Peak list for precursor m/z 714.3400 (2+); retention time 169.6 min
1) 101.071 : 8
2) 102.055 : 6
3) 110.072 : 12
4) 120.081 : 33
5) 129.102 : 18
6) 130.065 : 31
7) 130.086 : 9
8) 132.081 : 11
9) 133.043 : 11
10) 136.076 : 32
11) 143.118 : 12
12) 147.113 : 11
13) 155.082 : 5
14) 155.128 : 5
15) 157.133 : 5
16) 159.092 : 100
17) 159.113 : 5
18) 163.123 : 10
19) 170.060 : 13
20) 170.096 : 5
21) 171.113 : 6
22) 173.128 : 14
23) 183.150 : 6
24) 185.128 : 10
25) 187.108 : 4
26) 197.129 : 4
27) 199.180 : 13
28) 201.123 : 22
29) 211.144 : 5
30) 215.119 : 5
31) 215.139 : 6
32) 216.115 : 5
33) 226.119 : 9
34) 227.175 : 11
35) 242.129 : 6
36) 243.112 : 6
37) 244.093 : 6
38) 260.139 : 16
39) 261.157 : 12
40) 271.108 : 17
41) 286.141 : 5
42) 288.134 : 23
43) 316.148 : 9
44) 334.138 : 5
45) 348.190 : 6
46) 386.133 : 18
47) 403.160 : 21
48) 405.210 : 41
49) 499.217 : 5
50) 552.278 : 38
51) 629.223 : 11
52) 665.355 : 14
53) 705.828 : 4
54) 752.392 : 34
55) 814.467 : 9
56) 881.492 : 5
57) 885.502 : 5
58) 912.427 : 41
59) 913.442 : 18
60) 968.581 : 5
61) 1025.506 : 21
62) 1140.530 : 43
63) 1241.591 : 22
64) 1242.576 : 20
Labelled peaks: 147.11 y1; 261.16 y2; 348.19 y3; 405.21 y4; 552.28 y5; 665.36 y6; 752.39 y7; 912.43 y8; 1025.51 y9; 1140.53 y10; 1241.59 y11; 288.13 b2; 403.16 b3; 129.10 y1-H2O; 130.09 y1-NH3; 260.14 a2; 705.83 parent-NH3++; 173.13 int(SI-CO); 201.12 int(SI); 120.08 immonium F; 133.04 immonium C(cam); 159.09 immonium W
Putative peptide: WTDLC(+57.02)SIFGSNK
Chance of being right: 99%
Molecular formula: C63H94N16O20S
Matched intensity: 59%
Protein's organism: Homo sapiens
Measured neutral mass: 1426.665 Da

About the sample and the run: The material is from Homo sapiens. Conditions of this sample: material: formalin-fixed paraffin-embedded tumor tissue; clinical group: diffuse large B-cell lymphoma; mixed: patient tumor and super-SILAC cell line standard; extract: tryptic peptides, strong anion exchange fractionation. Peptide fragmentation: HCD.